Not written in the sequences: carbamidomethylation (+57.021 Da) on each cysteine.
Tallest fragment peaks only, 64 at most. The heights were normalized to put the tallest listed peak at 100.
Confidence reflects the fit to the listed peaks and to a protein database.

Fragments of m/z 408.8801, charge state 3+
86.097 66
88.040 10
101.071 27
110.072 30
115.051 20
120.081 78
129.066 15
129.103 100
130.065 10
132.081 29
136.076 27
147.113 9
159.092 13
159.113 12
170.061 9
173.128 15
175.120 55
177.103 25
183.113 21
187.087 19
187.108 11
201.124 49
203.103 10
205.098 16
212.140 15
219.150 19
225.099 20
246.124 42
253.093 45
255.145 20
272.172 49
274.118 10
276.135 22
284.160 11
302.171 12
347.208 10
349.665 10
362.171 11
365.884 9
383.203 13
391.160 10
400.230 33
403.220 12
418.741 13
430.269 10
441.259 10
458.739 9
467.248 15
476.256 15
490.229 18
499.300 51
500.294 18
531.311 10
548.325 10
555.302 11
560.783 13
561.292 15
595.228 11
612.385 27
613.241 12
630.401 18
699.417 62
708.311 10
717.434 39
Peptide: SWDHSIVQPR - fairly confident
Mods: none | Explained intensity: 41% | Order taken from the database: S1-W2
Explained peaks: {"86.097": "immonium L/I", "88.040": "immonium D", "101.071": "immonium Q", "110.072": "immonium H", "159.092": "immonium W", "175.120": "y(1)+", "246.124": "a(2)+", "255.145": "y(2)-NH3+", "272.172": "y(2)+", "274.118": "b(2)+", "383.203": "y(3)-NH3+", "400.230": "y(3)+", "418.741": "y(7)++", "467.248": "y(8)-H2O++", "476.256": "y(8)++", "499.300": "y(4)+", "560.783": "y(9)-NH3++", "595.228": "b(5)-H2O+", "612.385": "y(5)+", "613.241": "b(5)+", "699.417": "y(6)+", "708.311": "b(6)-H2O+"}

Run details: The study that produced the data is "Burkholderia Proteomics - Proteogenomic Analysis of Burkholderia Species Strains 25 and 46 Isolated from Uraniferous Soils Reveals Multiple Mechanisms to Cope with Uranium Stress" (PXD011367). Sample from Burkholderia sp. H5.7(2011). Conditions of this sample: strain: SRS-46; genome: SAMN08567954; material: cells; treatment: untreated (no uranium); dose: 0 µM uranium; time: 1 day; medium: 4 M medium with 0.04% yeast extract. The enzyme used for digestion was trypsin. The spectra were recorded on Q Exactive.